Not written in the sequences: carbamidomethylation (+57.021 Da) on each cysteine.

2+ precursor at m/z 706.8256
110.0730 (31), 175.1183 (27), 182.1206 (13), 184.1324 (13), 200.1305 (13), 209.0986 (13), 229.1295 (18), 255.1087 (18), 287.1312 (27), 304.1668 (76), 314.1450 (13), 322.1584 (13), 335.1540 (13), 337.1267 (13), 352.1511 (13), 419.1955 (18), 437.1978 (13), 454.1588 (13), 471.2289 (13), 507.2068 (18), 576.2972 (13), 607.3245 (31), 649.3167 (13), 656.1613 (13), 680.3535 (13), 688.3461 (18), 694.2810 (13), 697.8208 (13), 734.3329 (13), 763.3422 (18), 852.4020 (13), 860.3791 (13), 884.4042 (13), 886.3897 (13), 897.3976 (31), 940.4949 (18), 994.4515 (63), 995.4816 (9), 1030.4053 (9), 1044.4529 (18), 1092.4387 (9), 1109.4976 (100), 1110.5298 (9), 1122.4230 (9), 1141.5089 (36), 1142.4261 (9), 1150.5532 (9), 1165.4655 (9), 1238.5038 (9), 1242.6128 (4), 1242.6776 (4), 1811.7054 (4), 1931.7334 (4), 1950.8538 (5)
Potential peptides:
* DRPFYVTDDER	0.99
Modifications: none
Monoisotopic mass: 1411.6368 Da
Precursor mass error: -0.1 ppm
Share of listed intensity explained: 46%
Bonds covered: 8 of 10
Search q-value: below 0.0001
Precursor neutral mass: 1411.637 Da
Order not shown by the fragments: V6-D8
Peaks accounted for:
175.1183: y1
255.1087: b2-NH3
287.1312: y2-NH3
304.1668: y2
419.1955: y3
649.3167: y10++
697.8208: precursor-H2O++
734.3329: y6
897.3976: y7
994.4515: b8
1044.4529: y8
1109.4976: b9
1141.5089: y9

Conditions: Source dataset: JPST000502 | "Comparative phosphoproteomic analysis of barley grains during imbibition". Sample details: organism: Hordeum vulgare; strain: Golden Promise; material: embryo; extract: phosphopeptide enrichment (HAMMOC, titania). Proteins were digested with trypsin. Note that the instrument was TripleTOF 5600.